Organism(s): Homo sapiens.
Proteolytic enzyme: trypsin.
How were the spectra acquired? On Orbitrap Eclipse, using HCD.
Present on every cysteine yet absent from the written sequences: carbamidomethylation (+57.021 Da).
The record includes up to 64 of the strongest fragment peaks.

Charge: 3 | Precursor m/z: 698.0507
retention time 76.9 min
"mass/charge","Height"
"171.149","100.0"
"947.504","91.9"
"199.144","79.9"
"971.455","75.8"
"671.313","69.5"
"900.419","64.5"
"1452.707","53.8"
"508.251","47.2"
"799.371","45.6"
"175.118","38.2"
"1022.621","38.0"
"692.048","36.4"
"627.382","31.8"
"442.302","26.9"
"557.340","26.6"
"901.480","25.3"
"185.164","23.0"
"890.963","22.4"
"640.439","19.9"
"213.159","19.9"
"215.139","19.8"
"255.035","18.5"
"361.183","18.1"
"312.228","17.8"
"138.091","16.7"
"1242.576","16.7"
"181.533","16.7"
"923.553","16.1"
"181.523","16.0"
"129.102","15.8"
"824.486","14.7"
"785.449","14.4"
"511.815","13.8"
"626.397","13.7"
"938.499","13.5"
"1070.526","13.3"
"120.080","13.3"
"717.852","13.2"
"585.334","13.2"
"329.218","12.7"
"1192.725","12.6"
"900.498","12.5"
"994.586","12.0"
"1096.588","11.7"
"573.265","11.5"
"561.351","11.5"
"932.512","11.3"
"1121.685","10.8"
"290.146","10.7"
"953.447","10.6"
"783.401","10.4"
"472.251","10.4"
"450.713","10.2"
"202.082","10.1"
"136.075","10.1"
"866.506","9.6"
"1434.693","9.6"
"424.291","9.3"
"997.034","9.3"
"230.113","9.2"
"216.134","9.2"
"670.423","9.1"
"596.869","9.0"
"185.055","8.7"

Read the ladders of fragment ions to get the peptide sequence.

The 3+ precursor at m/z 698.0507 corresponds to a neutral mass of 2091.130 Da.

The y series goes from the C-terminus, and its starting value is water plus a proton (19.018):
y1 175.118: +156.100 = R
y2 290.146: +115.028 = D
y3 361.183: +71.037 = A
y4 508.251: +147.068 = F
y5 671.313: +163.062 = Y
y6 799.371: +128.058 = Q
y7 900.419: +101.048 = T
y8 971.455: +71.036 = A
y9 1070.526: +99.071 = V
y11 1242.576: +172.050 = a mass that would fit D + G
y13 1452.707: +210.131 = a mass that would fit L/I + P
From the final y ion to the whole peptide (MH+): 639.43 = a gap, left open

b ladder from the N-terminus, baseline proton = 1.007:
b2 199.144: +198.137 = a mass that would fit V + V
b3 312.228: +113.084 = L/I
b 640.439: +328.211 = a gap, left open
b 1022.621: +382.182 = a gap, left open
b 1121.685: +99.064 = V
b 1192.725: +71.040 = A

Putting the steps together: [gap 198.137]L[gap 328.211][gap 210.131][gap 172.050]VATQYFADR. This is not a full sequence. Each L may be isoleucine.

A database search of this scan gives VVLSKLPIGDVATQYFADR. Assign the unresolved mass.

198.137 = VV (calculated 198.137)
328.211 = SKL (calculated 328.211)
210.131 = PI (calculated 210.137)
172.050 = GD (calculated 172.048)
Total: 2091.136 Da calculated, 2091.130 Da from the precursor.

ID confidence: 0.99
Assignments: 120.08 [immonium F]; 136.08 [immonium Y]; 171.15 [a2]; 175.12 [y1]; 185.16 [int(VL-CO)]; 199.14 [b2]; 213.16 [int(VL)]; 216.13 [int(SK)]; 230.11 [int(TQ)]; 290.15 [y2]; 312.23 [b3]; 329.22 [int(LSK)]; 361.18 [y3]; 442.30 [int(LSKL)]; 450.71 [y7²⁺]; 508.25 [y4]; 511.82 [b10²⁺]; 561.35 [b11²⁺]; 596.87 [b12²⁺]; 640.44 [b6]; 671.31 [y5]; 692.05 [precursor-H2O³⁺]; 717.85 [y13-H2O²⁺]; 783.40 [y14²⁺]; 799.37 [y6]; 890.96 [y16²⁺]; 900.42 [y7]; 938.50 [y17-H2O²⁺]; 947.50 [y17²⁺]; 953.45 [y8-H2O]; 971.46 [y8]; 997.03 [y18²⁺]; 1022.62 [b10]; 1070.53 [y9]; 1121.69 [b11]; 1192.73 [b12]; 1242.58 [y11]; 1434.69 [y13-H2O]; 1452.71 [y13]